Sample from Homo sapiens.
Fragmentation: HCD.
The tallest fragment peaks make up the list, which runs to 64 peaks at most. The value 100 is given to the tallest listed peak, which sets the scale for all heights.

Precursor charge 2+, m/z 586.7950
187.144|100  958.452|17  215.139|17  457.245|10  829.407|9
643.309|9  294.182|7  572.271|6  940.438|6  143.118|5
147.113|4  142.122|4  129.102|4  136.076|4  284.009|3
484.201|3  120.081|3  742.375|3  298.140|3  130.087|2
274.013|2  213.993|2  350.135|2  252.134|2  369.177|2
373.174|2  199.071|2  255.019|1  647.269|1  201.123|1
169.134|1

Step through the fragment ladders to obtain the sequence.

The neutral mass of the precursor (m/z 586.7950, 2+) is 1171.575 Da.

Reading the y ions from the C-terminus, with water plus a proton (19.018) as the start:
y1 147.113: +128.095 = K
y2 294.182: +147.069 = F
y3 457.245: +163.063 = Y
y4 572.271: +115.026 = D
y5 643.309: +71.038 = A
y6 742.375: +99.066 = V
y7 829.407: +87.032 = S
y8 958.452: +129.045 = E
Step from the last y ion to MH+: 214.13 = a gap that fits L/I + T (order open)

Reading, N- to C-terminus: [214.13 Da]ESVADYFK (unresolved stretches are given as masses).

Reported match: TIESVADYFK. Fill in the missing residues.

Gap 214.13 -> TI (214.132)
The peptide's calculated mass is 1171.576 Da.

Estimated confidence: 0.99
Assignments: 120.081: Imm-F | 129.102: y(1)-18 | 130.087: y(1)-17 | 136.076: Imm-Y | 147.113: y(1) | 187.144: a(2) | 215.139: b(2) | 294.182: y(2) | 350.135: int ADY | 373.174: int SVAD | 457.245: y(3) | 572.271: y(4) | 643.309: y(5) | 742.375: y(6) | 829.407: y(7) | 940.438: y(8)-18 | 958.452: y(8)